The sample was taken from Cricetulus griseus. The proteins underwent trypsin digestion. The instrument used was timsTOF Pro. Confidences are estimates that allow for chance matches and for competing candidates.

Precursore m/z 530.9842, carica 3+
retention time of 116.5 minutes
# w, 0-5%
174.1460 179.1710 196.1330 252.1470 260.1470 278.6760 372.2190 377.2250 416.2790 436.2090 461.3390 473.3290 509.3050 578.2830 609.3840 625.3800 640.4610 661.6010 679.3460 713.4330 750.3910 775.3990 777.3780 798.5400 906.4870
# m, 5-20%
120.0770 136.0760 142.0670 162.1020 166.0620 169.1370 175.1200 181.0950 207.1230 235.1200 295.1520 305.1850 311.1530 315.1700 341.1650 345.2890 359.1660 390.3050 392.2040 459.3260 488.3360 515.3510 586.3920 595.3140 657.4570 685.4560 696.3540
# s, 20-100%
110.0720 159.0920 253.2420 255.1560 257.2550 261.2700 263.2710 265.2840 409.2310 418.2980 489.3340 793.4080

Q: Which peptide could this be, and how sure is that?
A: (+304.21)-LAPVLPTWPHR, almost certain, 99%

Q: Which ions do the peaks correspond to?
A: {"175.12": "y1", "409.23": "y3", "595.31": "y4", "696.35": "y5", "793.41": "y6", "906.49": "y7", "418.30": "b1", "489.33": "b2", "586.39": "b3", "685.46": "b4", "798.54": "b5", "295.15": "y2-NH3", "392.20": "y3-NH3", "578.28": "y4-NH3", "775.40": "y6-H2O", "390.31": "a1", "461.34": "a2", "657.46": "a4", "110.07": "Imm-H", "159.09": "Imm-W"}

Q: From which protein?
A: 28S rRNA (cytosine-C(5))-methyltransferase (H671_4g11615, A0A061IBM6), residues 620 to 630 (not unique: other genes encoding it, 2).

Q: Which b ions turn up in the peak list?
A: b1, b2, b3, b4 and b5.

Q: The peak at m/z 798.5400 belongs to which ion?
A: m/z 798.5400: b5, the first 5 residues (LAPVL), charge 1+.